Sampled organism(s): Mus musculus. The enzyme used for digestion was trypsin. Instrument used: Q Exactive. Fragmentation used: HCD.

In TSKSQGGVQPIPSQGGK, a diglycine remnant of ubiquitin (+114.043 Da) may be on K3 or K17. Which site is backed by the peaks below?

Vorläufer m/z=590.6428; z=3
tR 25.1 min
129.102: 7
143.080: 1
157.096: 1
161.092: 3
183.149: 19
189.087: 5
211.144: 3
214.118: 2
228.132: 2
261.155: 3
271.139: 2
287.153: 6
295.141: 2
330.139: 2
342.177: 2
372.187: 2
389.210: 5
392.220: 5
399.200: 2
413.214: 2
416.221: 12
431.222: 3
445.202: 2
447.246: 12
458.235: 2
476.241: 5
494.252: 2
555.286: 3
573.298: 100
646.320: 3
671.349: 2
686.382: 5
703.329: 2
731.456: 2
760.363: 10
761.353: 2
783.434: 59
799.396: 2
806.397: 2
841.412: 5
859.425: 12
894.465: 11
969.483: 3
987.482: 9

It is K3, and not K17, that fits y6 at 573.298, y8 at 783.434 and b8 at 859.425. The modification is located at K3, i.e. TSK[GG]SQGGVQPIPSQGGK.

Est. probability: 0.99
Matched peaks: 129.102: y1-H2O; 157.096: int GV; 161.092: a2; 183.149: int PI-CO; 189.087: b2; 211.144: int PI; 214.118: int GGV; 228.132: int VQ; 261.155: y3; 287.153: y6^2; 330.139: int SQGG; 342.177: int QGGV; 372.187: y4-NH3; 389.210: y4; 392.220: y8^2; 413.214: b3-H2O; 431.222: b3; 447.246: y9-H2O^2; 458.235: y5-H2O; 476.241: y5; 494.252: b9^2; 555.286: y6-H2O; 573.298: y6; 646.320: b5; 686.382: y7; 703.329: b6; 760.363: b7; 783.434: y8; 841.412: b8-H2O; 859.425: b8; 894.465: y9-NH3; 969.483: b9-H2O; 987.482: b9